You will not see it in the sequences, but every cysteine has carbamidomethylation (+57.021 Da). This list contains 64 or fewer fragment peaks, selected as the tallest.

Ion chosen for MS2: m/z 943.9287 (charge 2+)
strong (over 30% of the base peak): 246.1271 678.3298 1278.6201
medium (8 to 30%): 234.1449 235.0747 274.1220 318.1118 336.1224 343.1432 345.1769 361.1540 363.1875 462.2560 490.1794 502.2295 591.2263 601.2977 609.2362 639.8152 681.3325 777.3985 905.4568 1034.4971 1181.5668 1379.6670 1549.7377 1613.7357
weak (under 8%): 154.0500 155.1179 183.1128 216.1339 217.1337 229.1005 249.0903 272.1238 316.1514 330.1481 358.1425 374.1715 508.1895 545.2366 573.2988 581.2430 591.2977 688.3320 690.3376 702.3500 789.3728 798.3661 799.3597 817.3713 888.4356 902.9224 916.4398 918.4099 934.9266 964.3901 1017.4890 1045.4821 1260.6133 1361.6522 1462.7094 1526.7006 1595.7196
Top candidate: CLSM(ox)TPFEQVSEVESK (99%)
Molecular formula: C79H127N19O30S2; Theoretical neutral mass: 1885.8438 Da; Precursor mass error: -0.5 ppm; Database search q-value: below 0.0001; Protein match: pyruvate dehydrogenase (NADP(+)) (EHI_051060, C4LTX6); Location: 752-767; Protein's organism: Entamoeba histolytica; Neutral mass: 1885.843 Da; Order not fixed by the main ion series: C1-L2, S15-K16
What each peak is: 234.1449 y2 +SK | 363.1875 y3 +E | 462.2560 y4 +V | 591.2977 y5 +E | 678.3298 y6 +S | 777.3985 y7 +V | 905.4568 y8 +Q | 1034.4971 y9 +E | 1181.5668 y10 +F | 1278.6201 y11 +P | 639.8152 y11²⁺ | 1379.6670 y12 +T | 690.3376 y12²⁺ | 1526.7006 y13 +M(ox) | 1613.7357 y14 +S | 274.1220 b2 +CL | 361.1540 b3 +S | 508.1895 b4 +M(ox) | 609.2362 b5 +T | 216.1339 y2-H2O | 345.1769 y3-H2O | 888.4356 y8-NH3 | 1260.6133 y11-H2O | 1361.6522 y12-H2O | 681.3325 y12-H2O²⁺ | 1462.7094 y13-CH4SO | 1549.7377 y14-CH4SO | 1595.7196 y14-H2O | 798.3661 y14-H2O²⁺ | 343.1432 b3-H2O | 490.1794 b4-H2O | 545.2366 b5-CH4SO | 591.2263 b5-H2O | 964.3901 b8-H2O | 246.1271 a2 | 581.2430 a5 | 934.9266 precursor-H2O²⁺ | 235.0747 internal-SM(ox) | 249.0903 internal-M(ox)T | 316.1514 internal-VSE | 318.1118 internal-SM(ox)T-H2O | 336.1224 internal-SM(ox)T | 374.1715 internal-PFE | 502.2295 internal-PFEQ | 601.2977 internal-PFEQV | 688.3320 internal-PFEQVS

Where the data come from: Origin (species): Entamoeba histolytica HM-1:IMSS. Recorded for this sample: strain: HM-1:IMSS; material: trophozoites; genotype: HA-EhRacM overexpression; treatment: DSP crosslinking; medium: BIS medium; extract: anti-HA co-immunoprecipitation eluate. Proteins were cut into peptides with trypsin. Instrument: Orbitrap Fusion Lumos.